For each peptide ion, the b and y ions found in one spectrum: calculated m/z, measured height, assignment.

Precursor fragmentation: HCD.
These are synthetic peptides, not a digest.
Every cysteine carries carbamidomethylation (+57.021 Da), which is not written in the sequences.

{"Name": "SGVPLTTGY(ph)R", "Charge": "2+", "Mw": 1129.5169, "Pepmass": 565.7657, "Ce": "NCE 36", "mz": [145.061, 175.119, 244.129, 418.149, 444.205, 475.170, 576.218, 677.265, 790.349, 887.402], "intensity": [0.05, 0.11, 0.05, 0.02, 0.18, 0.14, 0.26, 1.00, 0.34, 0.66], "annotation": ["b_2+", "y_1+", "b_3+", "y_2+", "y_7++", "y_3+", "y_4+", "y_5+", "y_6+", "y_7+"]}

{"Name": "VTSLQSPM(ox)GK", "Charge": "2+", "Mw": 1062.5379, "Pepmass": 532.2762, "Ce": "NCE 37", "mz": [147.113, 201.123, 204.134, 268.131, 288.155, 332.160, 351.170, 388.702, 401.239, 448.222, 535.254, 663.313, 776.397, 863.429, 964.477], "intensity": [0.05, 0.53, 0.17, 0.03, 0.05, 0.01, 0.12, 0.02, 0.02, 1.00, 0.77, 0.32, 0.18, 0.38, 0.11], "annotation": ["y_1+", "b_2+", "y_2+", "y_5++", "b_3+", "y_6++", "y_3+", "y_7++", "b_4+", "y_4+", "y_5+", "y_6+", "y_7+", "y_8+", "y_9+"]}

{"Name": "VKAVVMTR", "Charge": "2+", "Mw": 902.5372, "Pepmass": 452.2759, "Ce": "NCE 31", "mz": [175.119, 228.171, 276.167, 299.208, 398.276, 402.742, 407.207, 506.276, 605.344, 676.381, 804.476], "intensity": [0.05, 0.08, 0.01, 0.05, 0.01, 0.18, 0.04, 0.17, 0.24, 1.00, 0.05], "annotation": ["y_1+", "b_2+", "y_2+", "b_3+", "b_4+", "y_7++", "y_3+", "y_4+", "y_5+", "y_6+", "y_7+"]}